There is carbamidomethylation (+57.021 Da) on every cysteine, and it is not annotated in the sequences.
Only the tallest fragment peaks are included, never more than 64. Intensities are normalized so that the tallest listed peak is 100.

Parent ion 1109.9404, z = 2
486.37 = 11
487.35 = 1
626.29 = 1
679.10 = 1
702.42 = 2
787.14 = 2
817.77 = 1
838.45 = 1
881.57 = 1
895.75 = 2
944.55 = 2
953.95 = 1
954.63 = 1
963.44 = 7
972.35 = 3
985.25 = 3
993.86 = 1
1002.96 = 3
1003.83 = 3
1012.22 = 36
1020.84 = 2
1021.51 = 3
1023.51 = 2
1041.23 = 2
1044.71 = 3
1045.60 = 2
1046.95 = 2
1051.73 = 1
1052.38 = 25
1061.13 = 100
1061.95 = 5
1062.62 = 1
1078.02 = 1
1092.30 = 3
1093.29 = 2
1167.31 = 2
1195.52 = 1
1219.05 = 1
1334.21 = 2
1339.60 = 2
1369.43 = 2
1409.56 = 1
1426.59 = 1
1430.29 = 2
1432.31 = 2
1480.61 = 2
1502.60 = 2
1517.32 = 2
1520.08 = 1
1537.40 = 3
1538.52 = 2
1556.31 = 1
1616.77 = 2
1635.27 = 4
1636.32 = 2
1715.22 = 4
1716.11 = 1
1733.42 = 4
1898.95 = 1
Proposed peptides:
1. FALLQVDS[+79.9663]GS[+79.9663]GS[+79.9663]DSEPGKGK (confidence 65%)
2. FALLQVDS[+79.9663]GS[+79.9663]GSDS[+79.9663]EPGKGK (confidence 10%)
3. FALLQVDS[+79.9663]GSGS[+79.9663]DS[+79.9663]EPGKGK (confidence 10%)
Fragment matches (top candidate):
486.37	y5
787.14	b7
1733.42	b15
1167.31	y12-98
1334.21	y13-98
1635.27	b15-98
1061.13	precursor-98^2+
487.35	y5 isotope
1636.32	b15-98 isotope

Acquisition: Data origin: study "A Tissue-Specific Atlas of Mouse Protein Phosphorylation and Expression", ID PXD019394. Source organism: Mus musculus. Conditions of this sample: run type: fraction series; material: testis; extract: phosphopeptides, SCX-IMAC enrichment; fraction: 3. Cleaved with trypsin. Fragmentation by CID; spectra measured on LTQ Orbitrap. Fragment tolerance: 0.5 m/z.